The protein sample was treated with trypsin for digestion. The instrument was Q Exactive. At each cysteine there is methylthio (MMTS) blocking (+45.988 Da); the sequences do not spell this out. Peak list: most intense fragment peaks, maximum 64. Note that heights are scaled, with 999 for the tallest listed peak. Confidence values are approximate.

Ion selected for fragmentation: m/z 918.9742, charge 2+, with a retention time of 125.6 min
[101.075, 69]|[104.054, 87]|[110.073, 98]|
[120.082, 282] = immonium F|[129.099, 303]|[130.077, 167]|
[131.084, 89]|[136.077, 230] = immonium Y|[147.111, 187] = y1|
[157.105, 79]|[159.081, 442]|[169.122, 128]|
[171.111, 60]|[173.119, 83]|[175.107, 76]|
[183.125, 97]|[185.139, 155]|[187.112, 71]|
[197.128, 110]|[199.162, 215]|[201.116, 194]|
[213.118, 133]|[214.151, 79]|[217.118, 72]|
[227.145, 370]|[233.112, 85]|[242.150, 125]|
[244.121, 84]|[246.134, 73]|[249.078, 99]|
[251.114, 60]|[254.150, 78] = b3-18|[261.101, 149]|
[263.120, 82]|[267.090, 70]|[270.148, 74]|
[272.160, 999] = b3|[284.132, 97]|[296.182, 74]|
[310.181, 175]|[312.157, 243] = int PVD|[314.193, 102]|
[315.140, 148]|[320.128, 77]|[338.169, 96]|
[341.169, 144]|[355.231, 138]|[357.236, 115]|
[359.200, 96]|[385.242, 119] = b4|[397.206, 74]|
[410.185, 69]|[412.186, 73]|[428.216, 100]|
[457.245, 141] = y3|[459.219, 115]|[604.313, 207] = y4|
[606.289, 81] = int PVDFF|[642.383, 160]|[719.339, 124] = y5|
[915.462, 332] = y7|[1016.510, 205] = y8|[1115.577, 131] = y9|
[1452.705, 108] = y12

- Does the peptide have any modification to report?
  No reportable modification.

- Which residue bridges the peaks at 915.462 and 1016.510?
  The residue mass of threonine (T) is 101.048, which matches the gap of 101.048.

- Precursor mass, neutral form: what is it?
  By the relation M = (m/z − 1.00728) × 2, M is 1835.934 Da.

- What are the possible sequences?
  SALISSYVTPVDFFYK
Conf.: 0.99
Alternative assignments: none in contention

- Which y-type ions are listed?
  y1, y3, y4, y5, y7, y8, y9 and y12.

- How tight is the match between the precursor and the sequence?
  Theory gives m/z 918.9746; the error is then -0.4 ppm.

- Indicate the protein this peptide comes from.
  Sulfite oxidase (KY290_004346, A0ABQ7WVH1), residues 35 to 50 (not unique: other genes encoding it, 1).